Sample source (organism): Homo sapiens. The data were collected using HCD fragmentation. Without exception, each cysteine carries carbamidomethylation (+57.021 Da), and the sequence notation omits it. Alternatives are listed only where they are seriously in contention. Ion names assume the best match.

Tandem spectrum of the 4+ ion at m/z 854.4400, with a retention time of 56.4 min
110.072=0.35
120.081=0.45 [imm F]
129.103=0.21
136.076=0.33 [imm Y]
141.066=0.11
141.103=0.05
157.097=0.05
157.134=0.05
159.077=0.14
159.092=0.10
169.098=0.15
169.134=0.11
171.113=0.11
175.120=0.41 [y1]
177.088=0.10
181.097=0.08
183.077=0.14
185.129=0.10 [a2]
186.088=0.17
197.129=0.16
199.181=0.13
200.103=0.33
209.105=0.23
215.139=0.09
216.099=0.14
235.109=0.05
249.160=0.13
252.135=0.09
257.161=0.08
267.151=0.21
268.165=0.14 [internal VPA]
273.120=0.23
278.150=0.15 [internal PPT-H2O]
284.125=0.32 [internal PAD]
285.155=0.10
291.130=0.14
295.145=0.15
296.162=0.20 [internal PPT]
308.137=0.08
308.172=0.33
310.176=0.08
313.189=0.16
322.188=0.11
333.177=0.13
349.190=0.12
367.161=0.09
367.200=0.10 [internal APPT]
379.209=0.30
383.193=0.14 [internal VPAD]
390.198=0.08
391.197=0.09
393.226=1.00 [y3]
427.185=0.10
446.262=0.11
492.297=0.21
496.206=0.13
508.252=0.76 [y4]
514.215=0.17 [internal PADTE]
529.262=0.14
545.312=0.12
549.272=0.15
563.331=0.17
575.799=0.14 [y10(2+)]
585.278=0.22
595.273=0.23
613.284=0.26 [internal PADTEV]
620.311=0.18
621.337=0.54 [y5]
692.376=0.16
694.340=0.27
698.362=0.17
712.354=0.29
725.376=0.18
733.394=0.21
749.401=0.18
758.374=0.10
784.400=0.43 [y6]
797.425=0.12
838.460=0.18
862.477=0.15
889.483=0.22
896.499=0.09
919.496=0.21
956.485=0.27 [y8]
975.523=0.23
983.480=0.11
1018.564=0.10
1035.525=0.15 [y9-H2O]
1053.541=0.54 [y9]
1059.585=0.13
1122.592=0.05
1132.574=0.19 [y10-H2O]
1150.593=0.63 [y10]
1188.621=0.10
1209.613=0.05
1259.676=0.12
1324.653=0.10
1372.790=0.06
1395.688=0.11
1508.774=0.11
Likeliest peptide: (+42.01)-LGELIGTLNAAKVPADTEVVCAPPTAYIDFAR (confidence 90%)
Monoisotopic mass: 3413.7541 Da
Precursor error: -6.8 ppm
Explained intensity: 40%
Protein's organism: Homo sapiens